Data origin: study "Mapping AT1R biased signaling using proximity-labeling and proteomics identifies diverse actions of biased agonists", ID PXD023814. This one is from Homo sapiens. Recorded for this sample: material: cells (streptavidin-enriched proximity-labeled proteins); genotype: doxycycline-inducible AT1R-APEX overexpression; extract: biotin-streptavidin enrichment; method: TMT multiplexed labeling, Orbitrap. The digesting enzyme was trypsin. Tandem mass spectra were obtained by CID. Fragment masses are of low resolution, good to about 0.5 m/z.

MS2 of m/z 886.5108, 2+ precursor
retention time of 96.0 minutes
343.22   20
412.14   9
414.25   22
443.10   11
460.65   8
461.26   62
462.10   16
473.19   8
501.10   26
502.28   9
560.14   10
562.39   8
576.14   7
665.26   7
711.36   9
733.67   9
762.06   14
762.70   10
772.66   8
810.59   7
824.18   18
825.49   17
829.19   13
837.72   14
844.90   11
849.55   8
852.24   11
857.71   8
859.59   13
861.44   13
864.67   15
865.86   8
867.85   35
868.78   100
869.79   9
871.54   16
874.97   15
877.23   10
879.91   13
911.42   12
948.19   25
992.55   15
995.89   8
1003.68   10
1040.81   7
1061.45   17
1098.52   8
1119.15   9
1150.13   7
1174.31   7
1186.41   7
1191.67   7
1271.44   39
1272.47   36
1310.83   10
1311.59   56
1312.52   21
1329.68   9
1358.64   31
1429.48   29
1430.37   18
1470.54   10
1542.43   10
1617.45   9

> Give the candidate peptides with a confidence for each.
(tmt)-LASPLLSVSVDGTQR
Confidence: 99%

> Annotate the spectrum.
343.22 → b1
414.25 → b2
443.10 → y4-H2O
461.26 → y4
462.10 → y4 isotope
473.19 → a3
501.10 → b3
502.28 → b3 isotope
576.14 → y5
711.36 → b5
762.06 → y7
824.18 → b6
861.44 → y8
877.23 → parent-H2O 2+
911.42 → b7
948.19 → y9
992.55 → b8-H2O
1061.45 → y10
1174.31 → y11
1271.44 → y12
1272.47 → y12 isotope
1311.59 → b11
1312.52 → b11 isotope
1358.64 → y13
1429.48 → y14
1430.37 → y14 isotope

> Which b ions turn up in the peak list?
b1, b2, b3, b5, b6, b7 and b11.

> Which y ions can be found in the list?
y4, y5, y7, y8, y9, y10, y11, y12, y13 and y14.

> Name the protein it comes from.
Propionyl-CoA carboxylase alpha chain, mitochondrial (PCCA, P05165), residues 598 to 612.

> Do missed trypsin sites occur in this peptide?
Missed cleavages: none.